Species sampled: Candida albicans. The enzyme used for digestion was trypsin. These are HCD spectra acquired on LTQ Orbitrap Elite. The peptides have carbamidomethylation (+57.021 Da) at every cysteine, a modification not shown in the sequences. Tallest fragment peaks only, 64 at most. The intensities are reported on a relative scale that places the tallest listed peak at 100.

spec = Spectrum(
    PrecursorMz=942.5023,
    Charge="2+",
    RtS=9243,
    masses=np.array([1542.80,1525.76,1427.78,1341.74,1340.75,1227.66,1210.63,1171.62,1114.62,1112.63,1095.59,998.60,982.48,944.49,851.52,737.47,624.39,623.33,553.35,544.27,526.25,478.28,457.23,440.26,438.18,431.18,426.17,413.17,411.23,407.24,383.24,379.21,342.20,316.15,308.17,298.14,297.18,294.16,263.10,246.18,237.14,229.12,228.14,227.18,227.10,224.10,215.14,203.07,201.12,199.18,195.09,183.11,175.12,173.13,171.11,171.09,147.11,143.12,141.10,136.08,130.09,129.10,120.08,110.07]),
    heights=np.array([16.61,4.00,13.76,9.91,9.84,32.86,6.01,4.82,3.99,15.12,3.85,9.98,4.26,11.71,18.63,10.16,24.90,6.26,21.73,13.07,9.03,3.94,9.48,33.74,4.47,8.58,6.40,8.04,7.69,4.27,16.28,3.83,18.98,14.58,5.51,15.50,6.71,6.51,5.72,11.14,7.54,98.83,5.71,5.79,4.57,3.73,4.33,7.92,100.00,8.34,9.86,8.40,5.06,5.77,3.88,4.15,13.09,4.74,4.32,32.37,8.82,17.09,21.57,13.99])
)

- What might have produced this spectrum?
  DLLDSLDNFNLALGHVK (confidence 99%)

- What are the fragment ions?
  H immonium at 110.07; F immonium at 120.08; y1-H2O at 129.10; y1-NH3 at 130.09; internal-LG-CO at 143.12; y1 at 147.11; internal-LG at 171.11; internal-GH at 195.09; internal-LL-CO at 199.18; a2 at 201.12; internal-DS at 203.07; internal-LL at 227.18; internal-NL at 228.14; b2 at 229.12; internal-HV at 237.14; y2 at 246.18; internal-GHV at 294.16; internal-LDS-H2O at 298.14; internal-LGH at 308.17; internal-LDS at 316.15; b3 at 342.20; internal-ALGH at 379.21; y3 at 383.24; internal-LGHV at 407.24; internal-DSLD at 431.18; y4 at 440.26; b4 at 457.23; b5-H2O at 526.25; b5 at 544.27; y5 at 553.35; y6 at 624.39; y7 at 737.47; y8 at 851.52; y10 at 1112.63; y11-NH3 at 1210.63; y11 at 1227.66; y12 at 1340.75; y13 at 1427.78; y14 at 1542.80

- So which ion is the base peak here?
  mz=201.12; ion=a2; description=the first 2 residues (DL), charge 1+, minus CO